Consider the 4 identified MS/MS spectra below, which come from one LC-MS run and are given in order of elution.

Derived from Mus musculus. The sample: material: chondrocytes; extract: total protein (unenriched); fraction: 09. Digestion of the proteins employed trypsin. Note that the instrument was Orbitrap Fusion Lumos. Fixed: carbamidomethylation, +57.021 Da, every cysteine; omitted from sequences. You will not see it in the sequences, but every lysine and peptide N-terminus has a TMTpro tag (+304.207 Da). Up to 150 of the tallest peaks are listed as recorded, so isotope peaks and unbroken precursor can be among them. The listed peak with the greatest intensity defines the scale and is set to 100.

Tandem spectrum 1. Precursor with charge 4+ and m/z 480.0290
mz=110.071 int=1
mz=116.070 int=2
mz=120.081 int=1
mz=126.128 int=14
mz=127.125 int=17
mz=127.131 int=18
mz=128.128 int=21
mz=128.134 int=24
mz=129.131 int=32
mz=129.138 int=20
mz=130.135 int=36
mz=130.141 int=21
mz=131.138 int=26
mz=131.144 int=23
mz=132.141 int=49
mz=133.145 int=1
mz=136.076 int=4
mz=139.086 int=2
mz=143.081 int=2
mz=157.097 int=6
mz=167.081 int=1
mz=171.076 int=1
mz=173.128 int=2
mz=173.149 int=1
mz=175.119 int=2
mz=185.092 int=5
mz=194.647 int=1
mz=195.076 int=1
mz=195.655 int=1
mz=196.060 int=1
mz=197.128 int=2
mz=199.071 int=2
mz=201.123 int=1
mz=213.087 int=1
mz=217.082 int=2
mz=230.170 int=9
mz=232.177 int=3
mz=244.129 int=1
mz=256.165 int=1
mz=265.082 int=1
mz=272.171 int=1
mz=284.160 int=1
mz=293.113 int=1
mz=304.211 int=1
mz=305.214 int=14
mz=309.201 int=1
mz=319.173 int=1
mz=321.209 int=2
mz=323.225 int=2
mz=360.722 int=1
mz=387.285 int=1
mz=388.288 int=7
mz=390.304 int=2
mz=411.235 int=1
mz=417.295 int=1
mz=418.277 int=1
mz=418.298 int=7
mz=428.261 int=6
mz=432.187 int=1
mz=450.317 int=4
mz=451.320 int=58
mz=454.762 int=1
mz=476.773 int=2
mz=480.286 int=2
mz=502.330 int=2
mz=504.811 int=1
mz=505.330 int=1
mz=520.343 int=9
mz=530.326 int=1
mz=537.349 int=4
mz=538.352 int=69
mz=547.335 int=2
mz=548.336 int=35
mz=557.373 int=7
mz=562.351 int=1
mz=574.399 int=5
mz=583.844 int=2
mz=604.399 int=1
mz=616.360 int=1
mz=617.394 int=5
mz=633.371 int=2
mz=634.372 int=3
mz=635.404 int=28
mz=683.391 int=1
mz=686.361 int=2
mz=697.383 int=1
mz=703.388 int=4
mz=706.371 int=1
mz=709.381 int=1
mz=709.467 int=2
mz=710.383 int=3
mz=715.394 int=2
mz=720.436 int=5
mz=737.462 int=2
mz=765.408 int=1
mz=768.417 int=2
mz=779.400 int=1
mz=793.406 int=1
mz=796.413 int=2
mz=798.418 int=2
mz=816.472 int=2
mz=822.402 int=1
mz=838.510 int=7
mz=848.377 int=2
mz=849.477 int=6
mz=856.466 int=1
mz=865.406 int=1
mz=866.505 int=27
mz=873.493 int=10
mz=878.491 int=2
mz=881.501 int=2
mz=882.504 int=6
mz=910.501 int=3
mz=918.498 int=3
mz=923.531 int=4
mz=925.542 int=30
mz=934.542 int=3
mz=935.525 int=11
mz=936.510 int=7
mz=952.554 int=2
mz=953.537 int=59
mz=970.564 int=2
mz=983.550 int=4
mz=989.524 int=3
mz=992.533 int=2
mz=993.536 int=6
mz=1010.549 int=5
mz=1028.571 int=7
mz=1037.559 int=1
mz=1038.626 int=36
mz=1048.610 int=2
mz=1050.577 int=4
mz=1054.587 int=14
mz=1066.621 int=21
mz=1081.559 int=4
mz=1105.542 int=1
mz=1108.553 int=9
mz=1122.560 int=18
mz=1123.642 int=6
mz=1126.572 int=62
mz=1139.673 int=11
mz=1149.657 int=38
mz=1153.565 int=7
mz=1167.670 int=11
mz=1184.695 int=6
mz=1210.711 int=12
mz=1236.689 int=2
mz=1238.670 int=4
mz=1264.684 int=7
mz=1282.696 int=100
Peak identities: 451.320 is y1 +K; 538.352 is y2 +S; 635.404 is y3 +P; 418.298 is b1 +I; 574.399 is b2 +R; 737.462 is b3 +Y; 866.505 is b4 +E; 953.537 is b5 +S; 1066.621 is b6 +L; 1167.670 is b7 +T; 1282.696 is b8 +D; 520.343 is y2-18; 617.394 is y3-18; 309.201 is y3-18^2; 557.373 is b2-17; 720.436 is b3-17; 360.722 is b3-17^2; 849.477 is b4-17; 935.525 is b5-18; 936.510 is b5-17; 1048.610 is b6-18; 1149.657 is b7-18; 1264.684 is b8-18; 390.304 is a1; 709.467 is a3; 838.510 is a4; 925.542 is a5; 1038.626 is a6; 1139.673 is a7; 157.097 is internal PS-28; 167.081 is internal PS-18; 173.128 is internal SL-28; 185.092 is internal PS; 199.071 is internal ES-18; 201.123 is internal SL; 213.087 is internal DP; 217.082 is internal ES; 293.113 is internal YE; 136.076 is imm. Y; 305.214 is intact tag; 126.128 is reporter ion; 127.125 is reporter ion; 127.131 is reporter ion; 128.128 is reporter ion; 128.134 is reporter ion; 129.131 is reporter ion; 129.138 is reporter ion; 130.135 is reporter ion; 130.141 is reporter ion; 131.138 is reporter ion; 131.144 is reporter ion; 132.141 is reporter ion; 133.145 is reporter ion
Sequence: IRYESLTDPSK (0.99)
Modified residues: only the fixed ones
Molecular formula: C73[13C]14H143N17[15N]4O26
Calculated mass: 1916.0864 Da
Explained intensity: 71%
Precursor neutral mass: 1916.087 Da

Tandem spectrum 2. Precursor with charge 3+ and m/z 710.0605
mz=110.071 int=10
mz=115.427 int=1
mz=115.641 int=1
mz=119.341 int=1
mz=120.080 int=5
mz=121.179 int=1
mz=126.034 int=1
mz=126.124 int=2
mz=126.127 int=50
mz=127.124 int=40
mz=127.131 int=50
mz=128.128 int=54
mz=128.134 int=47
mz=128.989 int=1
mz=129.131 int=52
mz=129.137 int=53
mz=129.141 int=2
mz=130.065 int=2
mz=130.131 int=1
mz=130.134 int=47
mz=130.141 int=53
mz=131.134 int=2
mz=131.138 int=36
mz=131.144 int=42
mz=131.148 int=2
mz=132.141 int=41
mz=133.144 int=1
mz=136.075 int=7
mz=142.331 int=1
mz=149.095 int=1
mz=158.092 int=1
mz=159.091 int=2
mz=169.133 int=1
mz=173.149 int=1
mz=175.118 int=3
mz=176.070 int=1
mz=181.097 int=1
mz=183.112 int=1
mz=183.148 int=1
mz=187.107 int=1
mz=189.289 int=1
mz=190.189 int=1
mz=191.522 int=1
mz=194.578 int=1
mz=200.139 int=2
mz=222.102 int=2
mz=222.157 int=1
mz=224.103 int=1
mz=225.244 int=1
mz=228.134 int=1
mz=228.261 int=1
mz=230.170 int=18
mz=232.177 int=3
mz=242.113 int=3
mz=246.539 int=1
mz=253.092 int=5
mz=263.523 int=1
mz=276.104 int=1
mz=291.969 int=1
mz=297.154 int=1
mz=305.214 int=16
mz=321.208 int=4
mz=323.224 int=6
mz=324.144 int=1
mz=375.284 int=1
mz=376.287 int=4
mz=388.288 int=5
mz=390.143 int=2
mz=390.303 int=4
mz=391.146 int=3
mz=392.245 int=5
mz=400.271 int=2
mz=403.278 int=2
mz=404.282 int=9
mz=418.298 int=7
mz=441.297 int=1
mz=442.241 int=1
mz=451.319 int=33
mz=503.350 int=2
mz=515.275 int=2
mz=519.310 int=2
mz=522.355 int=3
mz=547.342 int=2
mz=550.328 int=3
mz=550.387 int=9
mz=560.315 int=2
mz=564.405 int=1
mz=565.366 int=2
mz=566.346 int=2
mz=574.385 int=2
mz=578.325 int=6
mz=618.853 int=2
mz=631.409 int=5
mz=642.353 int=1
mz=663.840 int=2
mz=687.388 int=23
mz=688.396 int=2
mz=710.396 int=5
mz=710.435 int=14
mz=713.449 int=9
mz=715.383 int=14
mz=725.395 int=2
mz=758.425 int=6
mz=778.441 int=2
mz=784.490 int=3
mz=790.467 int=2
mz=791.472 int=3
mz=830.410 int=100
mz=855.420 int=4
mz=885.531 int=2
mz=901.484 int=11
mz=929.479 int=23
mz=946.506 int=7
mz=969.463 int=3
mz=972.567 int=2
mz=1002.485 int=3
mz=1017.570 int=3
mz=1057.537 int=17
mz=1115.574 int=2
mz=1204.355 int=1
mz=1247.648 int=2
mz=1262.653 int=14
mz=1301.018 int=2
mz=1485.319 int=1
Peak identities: 451.319 is y1 +K; 550.387 is y2 +V; 713.449 is y3 +Y; 784.490 is y4 +A; 885.531 is y5 +T; 972.567 is y6 +S; 392.245 is b1 +S; 578.325 is b2 +W; 715.383 is b3 +H; 830.410 is b4 +D; 929.479 is b5 +V; 1057.537 is b6 +Q; 560.315 is b2-18; 663.840 is b9-18^2; 550.328 is a2; 687.388 is a3; 901.484 is a5; 187.107 is internal VS; 200.139 is internal VQ-28; 228.134 is internal VQ; 253.092 is internal HD; 324.144 is internal WH; 110.071 is imm. H; 136.075 is imm. Y; 159.091 is imm. W; 305.214 is intact tag; 126.124 is reporter ion; 126.127 is reporter ion; 127.124 is reporter ion; 127.131 is reporter ion; 128.128 is reporter ion; 128.134 is reporter ion; 129.131 is reporter ion; 129.137 is reporter ion; 129.141 is reporter ion; 130.131 is reporter ion; 130.134 is reporter ion; 130.141 is reporter ion; 131.134 is reporter ion; 131.138 is reporter ion; 131.144 is reporter ion; 131.148 is reporter ion; 132.141 is reporter ion; 133.144 is reporter ion; 688.396 is a3 isotope
Sequence: SWHDVQVSTAYVK (0.99)
Modified residues: only the fixed ones
Molecular formula: C85[13C]14H152N20[15N]4O27
Calculated mass: 2127.1610 Da
Explained intensity: 80%
Organism: Mus musculus
Precursor neutral mass: 2127.160 Da

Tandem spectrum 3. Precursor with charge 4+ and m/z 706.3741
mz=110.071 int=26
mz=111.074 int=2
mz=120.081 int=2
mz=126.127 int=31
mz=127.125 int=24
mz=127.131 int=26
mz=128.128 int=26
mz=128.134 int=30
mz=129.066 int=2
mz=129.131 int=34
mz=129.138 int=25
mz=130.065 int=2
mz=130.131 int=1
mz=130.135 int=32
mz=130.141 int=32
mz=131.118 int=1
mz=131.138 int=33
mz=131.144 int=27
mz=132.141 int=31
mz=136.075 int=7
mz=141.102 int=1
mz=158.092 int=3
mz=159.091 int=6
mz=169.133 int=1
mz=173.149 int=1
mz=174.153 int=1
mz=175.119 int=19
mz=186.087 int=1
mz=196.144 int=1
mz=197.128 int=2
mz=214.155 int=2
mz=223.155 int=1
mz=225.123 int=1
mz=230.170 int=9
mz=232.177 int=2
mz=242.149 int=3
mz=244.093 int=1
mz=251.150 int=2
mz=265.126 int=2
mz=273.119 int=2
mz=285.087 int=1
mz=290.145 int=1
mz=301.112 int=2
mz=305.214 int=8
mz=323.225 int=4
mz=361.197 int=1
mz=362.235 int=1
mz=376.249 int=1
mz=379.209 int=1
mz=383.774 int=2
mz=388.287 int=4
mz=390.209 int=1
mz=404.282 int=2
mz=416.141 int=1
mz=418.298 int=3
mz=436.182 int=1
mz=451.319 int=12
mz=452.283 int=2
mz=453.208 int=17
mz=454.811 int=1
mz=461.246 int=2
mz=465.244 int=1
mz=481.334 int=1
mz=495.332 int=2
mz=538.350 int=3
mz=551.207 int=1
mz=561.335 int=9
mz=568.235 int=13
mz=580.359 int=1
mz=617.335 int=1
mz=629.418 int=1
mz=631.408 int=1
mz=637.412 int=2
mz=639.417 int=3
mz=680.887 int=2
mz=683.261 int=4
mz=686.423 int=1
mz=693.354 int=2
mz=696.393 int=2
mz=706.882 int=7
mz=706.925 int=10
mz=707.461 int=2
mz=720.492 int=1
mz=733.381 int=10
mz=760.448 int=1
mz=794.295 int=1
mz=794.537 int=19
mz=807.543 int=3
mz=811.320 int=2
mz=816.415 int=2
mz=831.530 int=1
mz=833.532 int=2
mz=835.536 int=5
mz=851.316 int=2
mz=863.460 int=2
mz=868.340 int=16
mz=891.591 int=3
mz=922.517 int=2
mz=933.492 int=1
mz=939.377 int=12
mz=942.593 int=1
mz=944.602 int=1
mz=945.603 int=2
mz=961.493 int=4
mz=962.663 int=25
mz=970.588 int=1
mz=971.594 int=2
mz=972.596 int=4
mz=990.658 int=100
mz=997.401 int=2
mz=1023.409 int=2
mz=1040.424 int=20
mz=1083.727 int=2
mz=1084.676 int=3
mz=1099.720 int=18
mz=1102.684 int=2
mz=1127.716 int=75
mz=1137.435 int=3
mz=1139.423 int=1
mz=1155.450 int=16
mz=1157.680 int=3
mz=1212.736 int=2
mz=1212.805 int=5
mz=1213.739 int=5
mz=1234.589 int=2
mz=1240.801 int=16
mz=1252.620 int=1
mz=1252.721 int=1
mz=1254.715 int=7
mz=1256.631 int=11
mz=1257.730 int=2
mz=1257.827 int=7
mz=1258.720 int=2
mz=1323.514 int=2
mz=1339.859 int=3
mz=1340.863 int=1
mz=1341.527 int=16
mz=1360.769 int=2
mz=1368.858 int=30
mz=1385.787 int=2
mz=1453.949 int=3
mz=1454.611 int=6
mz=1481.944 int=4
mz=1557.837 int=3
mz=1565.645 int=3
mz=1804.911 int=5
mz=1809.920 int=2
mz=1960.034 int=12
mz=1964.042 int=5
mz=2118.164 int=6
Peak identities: 175.119 is y1 +R; 290.145 is y2 +D; 453.208 is y3 +Y; 568.235 is y4 +D; 683.261 is y5 +D; 811.320 is y6 +Q; 868.340 is y7 +G; 939.377 is y8 +A; 1040.424 is y9 +T; 1155.450 is y10 +D; 1341.527 is y11 +W; 1454.611 is y12 +I; 362.235 is b1 +G; 794.537 is b2 +K; 891.591 is b3 +P; 990.658 is b4 +V; 1127.716 is b5 +H; 1240.801 is b6 +L; 1368.858 is b7 +Q; 1481.944 is b8 +I; 158.092 is y1-17; 273.119 is y2-17; 436.182 is y3-17; 551.207 is y4-17; 794.295 is y6-17; 851.316 is y7-17; 1137.435 is y10-18; 1323.514 is y11-18; 1565.645 is y13-17; 962.663 is a4; 1099.720 is a5; 1212.805 is a6; 1340.863 is a7; 1453.949 is a8; 129.066 is internal AG; 169.133 is internal PV-28; 186.087 is internal GQ; 197.128 is internal PV; 214.155 is internal LQ-28; 223.155 is internal HL-28; 242.149 is internal LQ; 244.093 is internal QD; 251.150 is internal HL; 301.112 is internal GQD; 379.209 is internal HLQ; 416.141 is internal GQDD; 110.071 is imm. H; 136.075 is imm. Y; 159.091 is imm. W; 305.214 is intact tag; 126.127 is reporter ion; 127.125 is reporter ion; 127.131 is reporter ion; 128.128 is reporter ion; 128.134 is reporter ion; 129.131 is reporter ion; 129.138 is reporter ion; 130.131 is reporter ion; 130.135 is reporter ion; 130.141 is reporter ion; 131.138 is reporter ion; 131.144 is reporter ion; 132.141 is reporter ion; 111.074 is imm. H isotope
Sequence: GKPVHLQIWDTAGQDDYDR (0.99)
Modified residues: only the fixed ones
Molecular formula: C113[13C]14H194N30[15N]4O38
Calculated mass: 2821.4644 Da
Explained intensity: 78%
Organism: Mus musculus
Precursor neutral mass: 2821.467 Da

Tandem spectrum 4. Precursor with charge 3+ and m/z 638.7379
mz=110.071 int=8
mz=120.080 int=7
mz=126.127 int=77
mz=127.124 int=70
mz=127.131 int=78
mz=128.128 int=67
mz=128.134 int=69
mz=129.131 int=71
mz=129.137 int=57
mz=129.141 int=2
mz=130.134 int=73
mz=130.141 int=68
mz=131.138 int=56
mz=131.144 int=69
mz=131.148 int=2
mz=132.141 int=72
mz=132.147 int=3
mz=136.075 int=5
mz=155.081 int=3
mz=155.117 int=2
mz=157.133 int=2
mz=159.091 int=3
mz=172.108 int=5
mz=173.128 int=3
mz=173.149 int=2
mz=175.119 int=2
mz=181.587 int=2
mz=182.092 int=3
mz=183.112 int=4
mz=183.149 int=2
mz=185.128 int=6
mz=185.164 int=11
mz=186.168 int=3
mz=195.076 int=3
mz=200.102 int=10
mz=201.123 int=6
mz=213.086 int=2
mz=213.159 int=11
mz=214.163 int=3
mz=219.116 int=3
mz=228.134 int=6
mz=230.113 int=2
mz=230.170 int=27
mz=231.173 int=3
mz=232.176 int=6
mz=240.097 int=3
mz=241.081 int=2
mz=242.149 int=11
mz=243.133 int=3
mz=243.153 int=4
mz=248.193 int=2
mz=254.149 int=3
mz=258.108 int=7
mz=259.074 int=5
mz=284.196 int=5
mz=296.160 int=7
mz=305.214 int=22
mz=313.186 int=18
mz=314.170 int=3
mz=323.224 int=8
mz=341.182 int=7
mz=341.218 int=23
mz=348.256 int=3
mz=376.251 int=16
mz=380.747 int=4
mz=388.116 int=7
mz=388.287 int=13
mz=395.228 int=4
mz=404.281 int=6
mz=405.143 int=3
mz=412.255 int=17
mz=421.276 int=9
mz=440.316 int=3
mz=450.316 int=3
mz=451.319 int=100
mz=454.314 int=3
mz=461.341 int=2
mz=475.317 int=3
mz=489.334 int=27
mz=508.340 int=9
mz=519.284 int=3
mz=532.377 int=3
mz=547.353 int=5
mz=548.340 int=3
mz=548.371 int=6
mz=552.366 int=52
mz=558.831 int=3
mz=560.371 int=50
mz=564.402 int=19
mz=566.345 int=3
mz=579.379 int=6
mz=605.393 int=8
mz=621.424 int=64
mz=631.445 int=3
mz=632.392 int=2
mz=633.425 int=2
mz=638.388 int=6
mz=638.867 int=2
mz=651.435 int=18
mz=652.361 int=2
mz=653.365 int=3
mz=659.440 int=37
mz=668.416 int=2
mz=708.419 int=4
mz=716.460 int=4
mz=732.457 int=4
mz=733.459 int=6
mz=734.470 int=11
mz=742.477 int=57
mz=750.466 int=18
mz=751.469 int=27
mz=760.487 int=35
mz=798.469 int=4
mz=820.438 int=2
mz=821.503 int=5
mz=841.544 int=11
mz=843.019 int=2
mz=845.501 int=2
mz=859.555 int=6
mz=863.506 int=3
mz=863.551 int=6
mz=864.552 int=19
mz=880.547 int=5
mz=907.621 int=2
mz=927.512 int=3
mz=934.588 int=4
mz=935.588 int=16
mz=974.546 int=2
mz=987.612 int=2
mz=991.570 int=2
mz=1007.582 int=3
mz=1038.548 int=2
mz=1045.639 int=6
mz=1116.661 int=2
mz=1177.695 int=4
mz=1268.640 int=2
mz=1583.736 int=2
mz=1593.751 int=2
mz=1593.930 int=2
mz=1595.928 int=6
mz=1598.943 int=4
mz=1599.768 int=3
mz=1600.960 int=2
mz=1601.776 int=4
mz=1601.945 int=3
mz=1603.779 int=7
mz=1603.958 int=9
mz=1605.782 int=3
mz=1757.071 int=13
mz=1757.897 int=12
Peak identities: 451.319 is y1 +K; 508.340 is y2 +G; 579.379 is y3 +A; 708.419 is y4 +E; 821.503 is y5 +L; 1007.582 is y6 +W; 1177.695 is y8 +GI; 907.621 is b3 +KGI; 454.314 is b3^2; 547.353 is b4^2 +W; 668.416 is b6^2 +LE; 159.091 is imm. W; 305.214 is intact tag; 126.127 is reporter ion; 127.124 is reporter ion; 127.131 is reporter ion; 128.128 is reporter ion; 128.134 is reporter ion; 129.131 is reporter ion; 129.137 is reporter ion; 129.141 is reporter ion; 130.134 is reporter ion; 130.141 is reporter ion; 131.138 is reporter ion; 131.144 is reporter ion; 131.148 is reporter ion; 132.141 is reporter ion; 132.147 is reporter ion
Sequence: KGIWLEAGK (0.90)
Modified residues: only the fixed ones
Molecular formula: C71[13C]21H151N15[15N]6O21
Calculated mass: 1913.1920 Da
Explained intensity: 50%
Organism: Mus musculus
Precursor neutral mass: 1913.192 Da